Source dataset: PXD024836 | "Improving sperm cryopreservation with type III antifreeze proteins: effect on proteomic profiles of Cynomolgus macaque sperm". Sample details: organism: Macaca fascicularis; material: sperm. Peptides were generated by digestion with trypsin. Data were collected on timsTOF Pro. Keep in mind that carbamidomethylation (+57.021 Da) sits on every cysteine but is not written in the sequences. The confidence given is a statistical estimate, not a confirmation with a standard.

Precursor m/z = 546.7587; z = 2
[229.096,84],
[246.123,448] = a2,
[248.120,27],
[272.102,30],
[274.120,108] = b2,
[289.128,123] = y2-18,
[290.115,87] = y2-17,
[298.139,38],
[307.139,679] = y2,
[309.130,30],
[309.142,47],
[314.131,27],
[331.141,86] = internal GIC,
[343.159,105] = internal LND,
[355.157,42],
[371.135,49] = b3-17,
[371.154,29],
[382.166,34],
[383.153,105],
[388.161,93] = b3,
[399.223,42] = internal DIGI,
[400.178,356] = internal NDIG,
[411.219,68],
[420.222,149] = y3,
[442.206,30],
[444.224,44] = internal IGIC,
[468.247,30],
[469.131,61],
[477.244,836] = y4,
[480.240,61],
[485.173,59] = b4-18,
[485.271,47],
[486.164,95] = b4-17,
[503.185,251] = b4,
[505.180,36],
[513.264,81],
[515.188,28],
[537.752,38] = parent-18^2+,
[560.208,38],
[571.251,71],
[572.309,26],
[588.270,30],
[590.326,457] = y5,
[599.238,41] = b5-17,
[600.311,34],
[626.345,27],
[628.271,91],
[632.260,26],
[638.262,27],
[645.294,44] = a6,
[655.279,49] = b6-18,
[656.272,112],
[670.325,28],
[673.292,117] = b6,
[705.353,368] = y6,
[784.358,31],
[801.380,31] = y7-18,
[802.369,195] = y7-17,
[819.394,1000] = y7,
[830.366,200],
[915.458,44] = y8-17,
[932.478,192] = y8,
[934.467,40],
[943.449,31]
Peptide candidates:
- CLNDIGICK 99%
Modifications: only the fixed ones; Calculated mass: 1091.5104 Da; Mass error: -6.9 ppm; Intensity explained: 78%; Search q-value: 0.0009; Order not shown by the fragments: C8-K9